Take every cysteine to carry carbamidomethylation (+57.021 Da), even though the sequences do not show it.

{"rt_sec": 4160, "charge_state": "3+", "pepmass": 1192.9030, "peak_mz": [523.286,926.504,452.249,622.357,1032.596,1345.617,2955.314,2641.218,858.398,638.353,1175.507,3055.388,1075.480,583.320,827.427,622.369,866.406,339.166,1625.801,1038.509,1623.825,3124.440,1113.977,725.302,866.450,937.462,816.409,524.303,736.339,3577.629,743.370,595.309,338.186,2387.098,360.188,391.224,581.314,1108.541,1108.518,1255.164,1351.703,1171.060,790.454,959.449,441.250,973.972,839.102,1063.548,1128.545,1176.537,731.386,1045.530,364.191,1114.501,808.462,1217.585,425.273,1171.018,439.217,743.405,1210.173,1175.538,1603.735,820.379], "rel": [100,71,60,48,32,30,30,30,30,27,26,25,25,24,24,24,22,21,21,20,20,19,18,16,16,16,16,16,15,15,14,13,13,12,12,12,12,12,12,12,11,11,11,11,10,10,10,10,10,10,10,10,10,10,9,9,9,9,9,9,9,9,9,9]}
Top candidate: (pyro)-QVQLAVDEATSIIFMMNVEEGLTDTDYEIYR
Chance of being right: 0.90
Formula: C157H242N36O55S2
Intensity explained: 38%
Bonds covered: 14 of 30
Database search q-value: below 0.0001
From protein: GTPase Der (der, A0A3M7LAY3)
Protein positions: 75-105
Species: Chryseobacterium nematophagum
Observed mass: 3575.687 Da
Residues whose order the peaks leave open: Q1-Q3, D7-A9, S11-I13, F14-V18, G21-L22, T23-D24, Y27-I29, Y30-R31
Ion assignments: {"338.186": "y2", "339.166": "b3", "452.249": "b4", "523.286": "b5", "622.357": "b6", "743.370": "y5", "858.398": "y6", "937.462": "b9", "959.449": "y7", "1038.509": "b10", "1108.518": "b11-NH3", "1175.507": "y9", "1217.585": "y20-H2O^2", "1345.617": "y11", "1351.703": "b13", "1603.735": "y13", "2955.314": "y25"}

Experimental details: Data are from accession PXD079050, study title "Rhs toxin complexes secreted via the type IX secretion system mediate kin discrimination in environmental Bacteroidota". The sample was obtained from Chryseobacterium nematophagum. Sample details: material: culture supernatant (secreted proteins); time: overnight culture; extract: TCA precipitation. Proteolytic enzyme: trypsin. The mass spectrometer was timsTOF HT.